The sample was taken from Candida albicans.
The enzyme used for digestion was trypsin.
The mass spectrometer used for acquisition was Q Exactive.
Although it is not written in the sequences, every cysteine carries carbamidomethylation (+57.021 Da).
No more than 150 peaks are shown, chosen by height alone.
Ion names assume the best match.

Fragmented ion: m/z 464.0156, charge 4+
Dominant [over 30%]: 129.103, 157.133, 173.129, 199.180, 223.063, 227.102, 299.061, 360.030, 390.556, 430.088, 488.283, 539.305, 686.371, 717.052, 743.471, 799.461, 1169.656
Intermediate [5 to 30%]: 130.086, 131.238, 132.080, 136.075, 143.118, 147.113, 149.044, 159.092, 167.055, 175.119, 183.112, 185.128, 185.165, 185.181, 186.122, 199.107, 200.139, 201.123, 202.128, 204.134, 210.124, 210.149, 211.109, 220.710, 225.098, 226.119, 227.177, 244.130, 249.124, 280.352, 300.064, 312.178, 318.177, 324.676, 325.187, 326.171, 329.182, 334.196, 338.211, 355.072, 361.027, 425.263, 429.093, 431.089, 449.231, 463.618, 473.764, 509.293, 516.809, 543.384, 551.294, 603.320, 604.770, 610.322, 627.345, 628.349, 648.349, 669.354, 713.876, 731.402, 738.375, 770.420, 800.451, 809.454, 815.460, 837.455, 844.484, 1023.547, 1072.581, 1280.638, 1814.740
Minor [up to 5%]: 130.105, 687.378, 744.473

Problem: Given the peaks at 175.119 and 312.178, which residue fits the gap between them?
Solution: The spacing of 137.059 matches histidine (H), whose residue mass is 137.059.

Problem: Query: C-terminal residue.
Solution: Arginine [R].

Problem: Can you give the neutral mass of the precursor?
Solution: A neutral mass of 1852.033 Da follows from (m/z − 1.00728) × 4.

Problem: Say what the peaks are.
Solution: 175.119 y1 +R; 312.178 y2 +H; 425.263 y3 +L; 539.305 y4 +N; 686.371 y5 +F; 799.461 y6 +L; 201.123 b2 +SI; 329.182 b3 +Q; 669.354 y5-NH3; 183.112 b2-H2O; 809.454 b8-H2O; 173.129 a2; 202.128 b2 iso1; 687.378 y5 iso1

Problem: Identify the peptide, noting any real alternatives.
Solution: {"SIQVVDKGQVLFNLHR": "almost certain, 99%"}

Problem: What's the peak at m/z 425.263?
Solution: m/z 425.263 corresponds to y3, i.e. the last 3 residues (LHR), charge 1+.

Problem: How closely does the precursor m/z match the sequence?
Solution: Calculated m/z: 464.0153; error: +0.7 ppm.

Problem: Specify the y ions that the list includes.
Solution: y1, y2, y3, y4, y5 and y6.

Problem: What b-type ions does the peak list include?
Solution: b2 and b3.